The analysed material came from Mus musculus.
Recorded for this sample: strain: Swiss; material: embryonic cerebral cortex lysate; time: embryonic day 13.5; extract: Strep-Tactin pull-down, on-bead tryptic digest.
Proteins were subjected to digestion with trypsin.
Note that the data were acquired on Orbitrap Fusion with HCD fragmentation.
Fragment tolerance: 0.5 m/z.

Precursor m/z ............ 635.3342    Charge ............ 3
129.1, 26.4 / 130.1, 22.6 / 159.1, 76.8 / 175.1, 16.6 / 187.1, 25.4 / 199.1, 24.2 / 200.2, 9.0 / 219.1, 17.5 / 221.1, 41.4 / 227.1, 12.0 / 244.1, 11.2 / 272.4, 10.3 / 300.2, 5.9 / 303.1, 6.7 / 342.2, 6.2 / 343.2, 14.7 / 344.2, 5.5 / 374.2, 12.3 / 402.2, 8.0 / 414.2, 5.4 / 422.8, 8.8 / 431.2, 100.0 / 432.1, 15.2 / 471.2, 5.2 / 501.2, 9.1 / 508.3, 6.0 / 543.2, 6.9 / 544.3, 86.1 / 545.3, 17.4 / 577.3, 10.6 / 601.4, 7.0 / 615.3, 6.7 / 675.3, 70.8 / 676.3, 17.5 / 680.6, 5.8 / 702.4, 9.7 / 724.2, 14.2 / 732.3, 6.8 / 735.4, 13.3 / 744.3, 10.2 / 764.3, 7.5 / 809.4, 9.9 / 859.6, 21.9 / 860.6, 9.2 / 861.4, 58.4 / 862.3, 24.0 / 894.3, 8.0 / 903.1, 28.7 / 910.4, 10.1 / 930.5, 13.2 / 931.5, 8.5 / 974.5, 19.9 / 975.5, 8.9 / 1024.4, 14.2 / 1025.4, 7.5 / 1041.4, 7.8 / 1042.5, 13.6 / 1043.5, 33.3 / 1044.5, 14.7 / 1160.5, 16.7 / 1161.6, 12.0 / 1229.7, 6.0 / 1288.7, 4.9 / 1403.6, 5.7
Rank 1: VSTNVDKWLWMLGAQR
Certainty: 99%
Mods: none; Formula: C86H134N24O23S; Precursor mass error: +1.7 ppm; Share of listed intensity explained: 68%; Cleavages seen: 15 of 15; Taxon: Mus musculus; Neutral mass: 1902.981 Da
Peak annotations:
m/z 159.1: W immonium
m/z 175.1: y1
m/z 187.1: b2
m/z 303.1: y2
m/z 374.2: y3
m/z 402.2: b4
m/z 414.2: y4-NH3
m/z 431.2: y4
m/z 432.1: y4 iso1
m/z 501.2: b5
m/z 544.3: y5
m/z 545.3: y5 iso1
m/z 615.3: b10++
m/z 675.3: y6
m/z 676.3: y6 iso1
m/z 702.4: y11++
m/z 744.3: b7
m/z 809.4: y13++
m/z 859.6: y14++
m/z 861.4: y7
m/z 862.3: y7 iso1
m/z 903.1: y15++
m/z 930.5: b8
m/z 931.5: b8 iso1
m/z 974.5: y8
m/z 975.5: y8 iso1
m/z 1043.5: b9
m/z 1044.5: b9 iso1
m/z 1160.5: y9
m/z 1161.6: y9 iso1
m/z 1229.7: b10
m/z 1288.7: y10
m/z 1403.6: y11